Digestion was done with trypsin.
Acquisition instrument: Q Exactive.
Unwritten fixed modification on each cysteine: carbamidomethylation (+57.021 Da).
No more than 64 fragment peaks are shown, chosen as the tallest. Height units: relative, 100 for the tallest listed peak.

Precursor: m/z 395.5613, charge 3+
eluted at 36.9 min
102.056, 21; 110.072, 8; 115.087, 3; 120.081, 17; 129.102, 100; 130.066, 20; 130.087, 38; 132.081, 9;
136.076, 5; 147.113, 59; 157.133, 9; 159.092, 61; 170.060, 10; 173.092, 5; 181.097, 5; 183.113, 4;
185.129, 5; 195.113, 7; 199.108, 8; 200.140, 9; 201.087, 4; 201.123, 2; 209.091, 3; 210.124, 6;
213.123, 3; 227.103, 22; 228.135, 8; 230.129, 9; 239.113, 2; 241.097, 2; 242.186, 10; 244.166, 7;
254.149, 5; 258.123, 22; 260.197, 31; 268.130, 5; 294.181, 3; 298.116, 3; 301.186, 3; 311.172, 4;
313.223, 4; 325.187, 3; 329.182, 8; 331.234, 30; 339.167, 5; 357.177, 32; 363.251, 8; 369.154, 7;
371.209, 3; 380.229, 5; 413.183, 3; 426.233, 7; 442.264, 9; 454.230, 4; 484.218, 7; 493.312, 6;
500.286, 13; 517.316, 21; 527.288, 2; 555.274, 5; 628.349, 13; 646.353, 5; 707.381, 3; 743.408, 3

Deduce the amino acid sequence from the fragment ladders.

Precursor at m/z 395.5613 and 3+, hence neutral mass 1183.662 Da.

y ladder from the C-terminus, baseline water + proton = 19.018:
y1 147.113: +128.095 = K
y2 260.197: +113.084 = L/I
y3 331.234: +71.037 = A
y4 517.316: +186.082 = W
y5 646.353: +129.037 = E
y6 743.408: +97.055 = P
From the end of the y ladder to the whole peptide (MH+): 441.26 = residues left unassigned

b series, N-terminal end first, starting from the mass of a proton (1.007):
b2 242.186: +241.179 = perhaps K + L/I (order unknown)
b3 313.223: +71.037 = A
b4 442.264: +129.041 = E

The steps fix [241.179 Da]AEPEWALK, where a mass stands for residues that they leave open. L stands for leucine or isoleucine, which have the same mass.

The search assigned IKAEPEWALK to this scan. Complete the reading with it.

The gap of 241.179 is IK, calculated 241.179.
The peptide's calculated mass is 1183.660 Da.

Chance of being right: 99%
Labelled peaks: 147.113 [y1], 260.197 [y2], 331.234 [y3], 517.316 [y4], 646.353 [y5], 743.408 [y6], 242.186 [b2], 313.223 [b3], 442.264 [b4], 129.102 [y1-H2O], 130.087 [y1-NH3], 500.286 [y4-NH3], 628.349 [y5-H2O], 527.288 [y9-H2O(2+)], 213.123 [b4-NH3(2+)], 157.133 [int. AL-CO], 173.092 [int. AE-CO], 185.129 [int. AL], 199.108 [int. EP-CO], 200.140 [int. KA], 201.087 [int. AE], 209.091 [int. EP-H2O], 227.103 [int. EP], 230.129 [int. WA-CO], 258.123 [int. WA], 311.172 [int. KAE-H2O], 329.182 [int. KAE], 371.209 [int. WAL], 413.183 [int. PEW], 426.233 [int. KAEP], 484.218 [int. PEWA], 102.056 [imm. E], 159.092 [imm. W]